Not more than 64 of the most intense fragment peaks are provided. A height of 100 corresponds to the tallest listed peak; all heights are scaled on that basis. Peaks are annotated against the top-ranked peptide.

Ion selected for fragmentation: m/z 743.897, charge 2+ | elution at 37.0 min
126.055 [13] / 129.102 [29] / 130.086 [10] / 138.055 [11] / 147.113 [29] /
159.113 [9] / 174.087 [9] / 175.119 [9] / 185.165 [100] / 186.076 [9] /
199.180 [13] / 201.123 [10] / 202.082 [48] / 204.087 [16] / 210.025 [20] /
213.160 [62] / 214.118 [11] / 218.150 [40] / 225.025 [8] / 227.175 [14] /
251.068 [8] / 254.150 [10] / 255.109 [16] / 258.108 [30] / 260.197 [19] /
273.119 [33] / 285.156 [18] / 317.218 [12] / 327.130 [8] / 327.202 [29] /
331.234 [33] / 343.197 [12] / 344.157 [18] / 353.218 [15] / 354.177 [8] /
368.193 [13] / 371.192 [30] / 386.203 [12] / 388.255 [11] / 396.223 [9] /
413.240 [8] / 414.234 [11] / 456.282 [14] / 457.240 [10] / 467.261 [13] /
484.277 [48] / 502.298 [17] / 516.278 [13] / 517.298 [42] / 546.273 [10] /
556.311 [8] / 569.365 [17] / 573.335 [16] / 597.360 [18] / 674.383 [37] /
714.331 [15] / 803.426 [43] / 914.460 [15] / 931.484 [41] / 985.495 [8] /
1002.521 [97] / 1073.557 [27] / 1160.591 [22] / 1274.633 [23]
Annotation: {"a2": 185.17, "y10": 1002.52, "b2": 213.16, "internal NS": 202.08, "y8": 803.43, "y9": 931.48, "y2": 218.15, "y7": 674.38, "internal NSA": 273.12, "internal QE": 258.11, "y1-H2O": 129.10, "b3": 327.20, "y1": 147.11, "y11": 1073.56, "y13": 1274.63, "y12": 1160.59, "internal NSAA": 344.16, "internal NAV": 285.16, "y5": 502.30, "y6": 573.34, "internal NSA-H2O": 255.11, "b9": 914.46, "b5-H2O": 467.26, "y3": 317.22, "internal VN": 214.12, "b4": 414.23, "y4": 388.26, "y2-NH3": 201.12, "y1-NH3": 130.09, "y9-H2O++": 457.24, "internal NS-CO": 174.09, "b4-H2O": 396.22, "b6": 556.31, "b10": 985.50}
Matches:
1) LVNSAAQETANAVAK - 0.99
Theoretical neutral mass: 1485.7787 Da
Intensity explained: 66%
Backbone bonds with an ion: 13 of 14
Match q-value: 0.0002
From protein: Carboxypeptidase (PLOB_00031943, A0ABN8P0L1)
Protein positions: 179-193
Observed mass: 1485.779 Da
Order not shown by the fragments: L1-V2

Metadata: The sample was obtained from Porites lobata. Experimental condition: material: coral fragment; extract: host S9 post-mitochondrial protein fraction, tryptic digest. Proteolysis was carried out with trypsin. Spectra were recorded on Q Exactive using HCD fragmentation.